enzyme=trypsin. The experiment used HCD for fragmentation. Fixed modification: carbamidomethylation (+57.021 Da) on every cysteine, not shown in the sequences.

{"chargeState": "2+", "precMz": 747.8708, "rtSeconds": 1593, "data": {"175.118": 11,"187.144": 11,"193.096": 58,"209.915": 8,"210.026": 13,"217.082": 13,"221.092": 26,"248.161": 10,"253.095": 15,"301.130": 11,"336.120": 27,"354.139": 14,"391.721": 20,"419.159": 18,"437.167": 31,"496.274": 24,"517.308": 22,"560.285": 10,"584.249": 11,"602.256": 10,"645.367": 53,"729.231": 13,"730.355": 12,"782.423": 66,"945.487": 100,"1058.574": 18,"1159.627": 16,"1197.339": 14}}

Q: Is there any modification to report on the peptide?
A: None to report.

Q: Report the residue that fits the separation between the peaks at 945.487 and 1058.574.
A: The spacing comes out at 113.087. That corresponds to leucine or isoleucine (L/I), residue mass 113.084.

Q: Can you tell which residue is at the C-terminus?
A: R (arginine).

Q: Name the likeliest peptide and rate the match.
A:
1. GYDTIYHQLQTR: firm

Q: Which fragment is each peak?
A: y1 at 175.12; a2 at 193.10; internal DT at 217.08; b2 at 221.09; internal YH at 301.13; b3 at 336.12; y6^2 at 391.72; b4-H2O at 419.16; b4 at 437.17; y4 at 517.31; y5 at 645.37; y6 at 782.42; y7 at 945.49; y8 at 1058.57; y9 at 1159.63

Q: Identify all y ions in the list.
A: y1, y4, y5, y6, y7, y8 and y9.

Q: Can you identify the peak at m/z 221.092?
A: The peak at m/z 221.092 comes from b2, that is, the first 2 residues (GY), charge 1+.